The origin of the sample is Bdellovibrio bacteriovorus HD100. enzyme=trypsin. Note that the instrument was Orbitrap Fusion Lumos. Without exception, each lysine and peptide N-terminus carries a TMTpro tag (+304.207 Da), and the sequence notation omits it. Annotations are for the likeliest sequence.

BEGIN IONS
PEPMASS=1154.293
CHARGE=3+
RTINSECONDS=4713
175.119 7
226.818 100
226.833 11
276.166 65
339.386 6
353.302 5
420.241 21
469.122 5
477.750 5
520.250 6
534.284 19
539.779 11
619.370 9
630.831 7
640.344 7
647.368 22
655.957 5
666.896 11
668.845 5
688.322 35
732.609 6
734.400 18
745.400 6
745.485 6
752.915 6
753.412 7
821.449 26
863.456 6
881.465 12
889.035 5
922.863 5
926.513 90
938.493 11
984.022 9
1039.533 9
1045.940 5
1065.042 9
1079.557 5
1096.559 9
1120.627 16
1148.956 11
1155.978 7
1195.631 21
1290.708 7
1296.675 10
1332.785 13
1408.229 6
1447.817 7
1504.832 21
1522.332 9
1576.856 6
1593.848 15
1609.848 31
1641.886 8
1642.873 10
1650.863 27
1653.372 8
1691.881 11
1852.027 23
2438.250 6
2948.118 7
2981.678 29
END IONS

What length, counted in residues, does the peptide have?
Length: 27 residues.

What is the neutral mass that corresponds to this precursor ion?
Computed: 3459.857 Da. Method: (m/z − 1.00728) × 3.

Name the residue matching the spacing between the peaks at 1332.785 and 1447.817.
That is a gap of 115.032, so it matches aspartate (D) (residue mass 115.027).

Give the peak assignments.
y(1) +R (175.119), y(2) +T (276.166), y(6) (688.322), y(7) +K (1120.627), y(9) +IV (1332.785), y(9)^2 (666.896), y(10) +D (1447.817), y(11) +G (1504.832), y(11)^2 (752.915), y(12) +H (1641.886), y(12)^2 (821.449), y(14) +PL (1852.027), y(14)^2 (926.513), y(15)^2 +D (984.022), y(22)^2 (1290.708), b(1) +D (420.241), b(2) +N (534.284), b(3) +I (647.368), b(4) +S (734.400), b(5) +F (881.465), b(6) +G (938.493), b(7) +T (1039.533), b(8) +G (1096.559), b(9) +V (1195.631), b(10) +T (1296.675), b(13) +VVD (1609.848), b(18)^2 (1065.042), b(5)-18 (863.456), a(3) (619.370), PLHGD internal (520.250), y(11)^2 iso1 (753.412)

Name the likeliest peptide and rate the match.
DNISFGTGVTVVDPLHGDIVKPAEDTR (very high)